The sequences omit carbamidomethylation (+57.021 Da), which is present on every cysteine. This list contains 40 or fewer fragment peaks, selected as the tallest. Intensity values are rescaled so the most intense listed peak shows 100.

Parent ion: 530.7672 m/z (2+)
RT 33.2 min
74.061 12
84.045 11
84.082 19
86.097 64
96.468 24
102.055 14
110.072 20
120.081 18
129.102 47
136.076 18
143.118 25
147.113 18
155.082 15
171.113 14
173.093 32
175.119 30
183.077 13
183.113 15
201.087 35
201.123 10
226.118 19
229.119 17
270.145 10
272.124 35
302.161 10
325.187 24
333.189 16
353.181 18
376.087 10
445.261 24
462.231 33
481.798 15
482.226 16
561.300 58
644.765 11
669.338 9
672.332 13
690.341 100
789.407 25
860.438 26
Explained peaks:
y1+: 175.119
y3+: 333.189
y4+: 462.231
y5+: 561.300
y6+: 690.341
y7+: 789.407
b2+: 201.087
b3+: 272.124
y6-H2O+: 672.332
b2-H2O+: 183.077
b4-H2O+: 353.181
b5-H2O+: 482.226
a1+: 102.055
a2+: 173.093
int(AV-CO): 143.118
int(AV): 171.113
int(VE-CO): 201.123
int(VE): 229.119
T immonium: 74.061
E-H2O immonium: 84.045
Match: EAAVEVETGR (99%)
Chemical formula: C43H73N13O18
Theoretical neutral mass: 1059.5197 Da
Explained intensity: 56%
Bonds covered: 7 of 9
Protein: Long-chain-fatty-acid--CoA ligase (WBGene00113831, A0A8R1YPA0)
Order not fixed by the main ion series: E1-A2, T8-G9

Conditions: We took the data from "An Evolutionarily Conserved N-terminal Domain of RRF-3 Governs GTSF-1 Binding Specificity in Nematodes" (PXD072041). The study's record names Caenorhabditis briggsae and Pristionchus pacificus. Digestion: trypsin. Note that the data were acquired on Q Exactive Plus with HCD fragmentation.